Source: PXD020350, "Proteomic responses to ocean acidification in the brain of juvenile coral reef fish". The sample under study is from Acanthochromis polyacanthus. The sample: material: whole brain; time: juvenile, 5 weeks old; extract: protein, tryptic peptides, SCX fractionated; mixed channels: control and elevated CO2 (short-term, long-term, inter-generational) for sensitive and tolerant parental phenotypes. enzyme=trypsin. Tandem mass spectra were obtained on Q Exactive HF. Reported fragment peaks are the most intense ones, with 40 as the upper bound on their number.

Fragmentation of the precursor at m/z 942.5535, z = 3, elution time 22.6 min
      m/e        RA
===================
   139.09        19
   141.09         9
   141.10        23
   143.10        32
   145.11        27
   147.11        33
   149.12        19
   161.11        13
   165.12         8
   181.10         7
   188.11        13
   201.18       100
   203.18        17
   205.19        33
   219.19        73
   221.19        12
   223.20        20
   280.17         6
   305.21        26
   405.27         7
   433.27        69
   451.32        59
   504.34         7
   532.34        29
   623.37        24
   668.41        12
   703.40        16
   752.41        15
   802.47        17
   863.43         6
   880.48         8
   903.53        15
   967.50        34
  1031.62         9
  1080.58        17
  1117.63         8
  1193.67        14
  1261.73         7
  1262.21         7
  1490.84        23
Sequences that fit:
1) (itraq8)-QVGNVTK(itraq8)PTVIISQEGDK(itraq8)	very strong
PTMs: an iTRAQ 8-plex tag on the N-terminus, an iTRAQ 8-plex tag on K7 and an iTRAQ 8-plex tag on K18
Chemical formula: C103[13C]21H213N32[15N]3O38
Monoisotopic mass: 2824.6426 Da
Share of listed intensity explained: 44%
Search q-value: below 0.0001
Protein match: Cellular retinoic acid-binding protein 1 (A0A3Q1GP87)
Residues: 32-49
Protein's organism: Acanthochromis polyacanthus
Assigned peaks:
intact tag: 305.21
a1: 405.27
b1: 433.27
y1: 451.32
a2: 504.34
b2: 532.34
y3: 623.37
b7^2: 668.41
b4: 703.40
y4: 752.41
b5: 802.47
y5-17: 863.43
b6: 903.53
y6: 967.50
y7: 1080.58
y8: 1193.67
y11: 1490.84